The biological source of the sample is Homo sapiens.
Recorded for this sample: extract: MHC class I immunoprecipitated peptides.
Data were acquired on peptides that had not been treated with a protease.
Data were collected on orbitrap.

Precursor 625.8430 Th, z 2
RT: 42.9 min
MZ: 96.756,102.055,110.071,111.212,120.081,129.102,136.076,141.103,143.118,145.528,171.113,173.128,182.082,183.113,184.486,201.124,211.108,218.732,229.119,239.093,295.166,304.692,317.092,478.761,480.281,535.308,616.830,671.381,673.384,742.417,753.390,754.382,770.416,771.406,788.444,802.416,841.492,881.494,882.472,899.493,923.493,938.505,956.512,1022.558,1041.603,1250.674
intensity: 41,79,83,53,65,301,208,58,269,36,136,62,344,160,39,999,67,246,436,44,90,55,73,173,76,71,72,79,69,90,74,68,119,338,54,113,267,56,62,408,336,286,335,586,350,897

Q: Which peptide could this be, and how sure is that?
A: EVVSRAEKGLY
Match confidence: 0.99
Lower-ranked matches: -

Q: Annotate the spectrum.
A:
201.124 → a2+
1250.674 → prec+
1022.558 → y9+
229.119 → b2+
899.493 → b8+
182.082 → y1+
771.406 → b7+
923.493 → y8+
956.512 → b9+
938.505 → b9-H2O+
143.118 → internal GL-CO
136.076 → immonium Y
478.761 → b9++
171.113 → internal GL
295.166 → y2+
102.055 → a1+
480.281 → y4+
753.390 → b7-H2O+
616.830 → prec-H2O++
535.308 → b10++
754.382 → b7-NH3+
211.108 → b2-H2O+
882.472 → b8-NH3+
881.494 → b8-H2O+

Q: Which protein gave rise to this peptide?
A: RNA demethylase ALKBH5 (ALKBH5, Q6P6C2), residues 109 to 119.

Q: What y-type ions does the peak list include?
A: y1, y2, y4, y8 and y9.